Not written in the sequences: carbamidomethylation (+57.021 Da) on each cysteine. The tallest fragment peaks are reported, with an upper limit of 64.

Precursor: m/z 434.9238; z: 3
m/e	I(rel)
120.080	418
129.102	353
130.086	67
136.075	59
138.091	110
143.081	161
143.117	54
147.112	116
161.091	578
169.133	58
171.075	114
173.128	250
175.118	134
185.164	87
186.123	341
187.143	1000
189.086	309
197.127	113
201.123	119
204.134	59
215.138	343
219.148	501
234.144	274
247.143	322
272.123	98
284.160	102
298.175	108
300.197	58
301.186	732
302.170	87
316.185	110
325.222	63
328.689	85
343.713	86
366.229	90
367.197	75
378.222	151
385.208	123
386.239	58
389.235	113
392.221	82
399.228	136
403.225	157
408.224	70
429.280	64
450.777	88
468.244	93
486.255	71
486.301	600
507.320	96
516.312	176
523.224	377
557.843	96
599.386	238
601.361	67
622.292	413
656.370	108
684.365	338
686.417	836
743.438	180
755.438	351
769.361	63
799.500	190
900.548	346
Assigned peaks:
- 129.102: y(1)-18
- 130.086: y(1)-17
- 147.112: y(1)
- 161.091: a(2)
- 171.075: b(2)-18
- 186.123: y(2)-18
- 189.086: b(2)
- 204.134: y(2)
- 272.123: b(3)-18
- 284.160: y(3)-17
- 298.175: internal-TIT-18
- 300.197: y(6)^2
- 301.186: y(3)
- 302.170: internal-STI
- 316.185: internal-TIT
- 343.713: y(7)^2
- 385.208: b(4)-18
- 386.239: internal-SIGK
- 429.280: y(4)
- 450.777: y(9)^2
- 486.255: b(5)-18
- 486.301: y(5)
- 507.320: y(10)^2
- 557.843: y(11)^2
- 599.386: y(6)
- 601.361: y(12)^2
- 686.417: y(7)
- 799.500: y(8)
- 900.548: y(9)
ID: TSTITISIGKPGK
Confidence: 99%
Modifications: none
Elemental formula: C57H103N15O19
Calculated monoisotopic mass: 1301.7555 Da
Precursor mass error: -4.5 ppm
Backbone bonds with an ion: 12 of 12
Measured neutral mass: 1301.750 Da

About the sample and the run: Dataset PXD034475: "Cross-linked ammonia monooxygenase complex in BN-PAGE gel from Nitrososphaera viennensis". The sample was prepared from Nitrososphaera viennensis EN76. Sample details: strain: EN76; material: membrane protein complex (ammonia monooxygenase band); treatment: DSSO cross-linking; medium: freshwater medium with ammonium chloride and pyruvate, continuous culture; extract: DDM membrane extract, BN-PAGE band 7. Proteins were proteolysed with trypsin. MS2 spectra: HCD, acquired on Q Exactive HF.